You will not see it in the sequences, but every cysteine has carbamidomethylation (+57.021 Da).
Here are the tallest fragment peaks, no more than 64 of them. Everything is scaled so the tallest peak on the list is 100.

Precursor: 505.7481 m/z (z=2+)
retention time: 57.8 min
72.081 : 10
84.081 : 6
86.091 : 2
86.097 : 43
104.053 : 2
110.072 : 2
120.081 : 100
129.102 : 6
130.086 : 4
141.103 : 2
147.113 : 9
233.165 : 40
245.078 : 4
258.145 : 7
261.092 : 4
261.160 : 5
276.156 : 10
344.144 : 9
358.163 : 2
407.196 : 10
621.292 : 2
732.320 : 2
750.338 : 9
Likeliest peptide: FLEDVMEK (confidence 0.99)
Chemical formula: C45H71N9O15S; Error: +2.6 ppm; Bond coverage: 5 of 7; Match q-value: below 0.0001; From protein: 60S ribosomal protein L17, putative (BN1205_105210, B9Q363); Residues: 53-60; Species: Toxoplasma gondii; Neutral mass: 1009.482 Da; Residues whose order the peaks leave open: F1-L2, D4-V5
Peaks accounted for: 120.081 -> immonium F | 86.097 -> immonium L/I | 233.165 -> a2 | 407.196 -> y3 | 72.081 -> immonium V | 276.156 -> y2 | 147.113 -> y1 | 344.144 -> int EDV | 750.338 -> y6 | 258.145 -> y2-H2O | 129.102 -> y1-H2O | 84.081 -> immonium K-NH3 | 261.160 -> b2 | 245.078 -> int ED | 130.086 -> y1-NH3 | 261.092 -> int ME | 732.320 -> y6-H2O | 621.292 -> y5 | 358.163 -> int LED | 104.053 -> immonium M

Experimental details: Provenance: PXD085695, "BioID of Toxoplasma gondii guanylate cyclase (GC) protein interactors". Sample species: Toxoplasma gondii RH. Conditions of this sample: strain: RH; material: tachyzoites (purified from human foreskin fibroblasts); treatment: biotin 160 µM; time: 18 h; medium: D10 medium on human foreskin fibroblasts; extract: streptavidin pull-down of biotinylated proteins, on-bead trypsin digest. Proteins were subjected to digestion with trypsin. The instrument in this experiment was Q Exactive.